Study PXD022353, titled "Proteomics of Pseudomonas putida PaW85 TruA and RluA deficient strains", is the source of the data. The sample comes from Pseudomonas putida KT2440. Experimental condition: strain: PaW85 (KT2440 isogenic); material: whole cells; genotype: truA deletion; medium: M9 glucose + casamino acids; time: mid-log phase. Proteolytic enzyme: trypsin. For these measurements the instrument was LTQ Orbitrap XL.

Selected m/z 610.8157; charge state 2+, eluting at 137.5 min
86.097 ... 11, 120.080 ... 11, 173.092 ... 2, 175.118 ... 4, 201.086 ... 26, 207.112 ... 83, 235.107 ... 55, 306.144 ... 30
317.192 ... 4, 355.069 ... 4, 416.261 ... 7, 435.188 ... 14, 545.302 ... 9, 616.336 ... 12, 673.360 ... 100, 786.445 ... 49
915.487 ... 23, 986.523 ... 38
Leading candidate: SFAELGAEVAAR
Est. probability: 99%
Theoretical neutral mass: 1219.6197 Da
Mass error: -2.3 ppm
Backbone bonds with an ion: 9 of 11
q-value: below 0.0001
Order taken from the database: S1-F2
Annotated peaks: y7 (673.360); a2 (207.112); b2 (235.107); y8 (786.445); y10 (986.523); b3 (306.144); internal-AE (201.086); y9 (915.487); b4 (435.188); y6 (616.336); imm(F) (120.080); imm(L/I) (86.097); y5 (545.302); y4 (416.261); y1 (175.118); y3 (317.192); internal-AE-CO (173.092)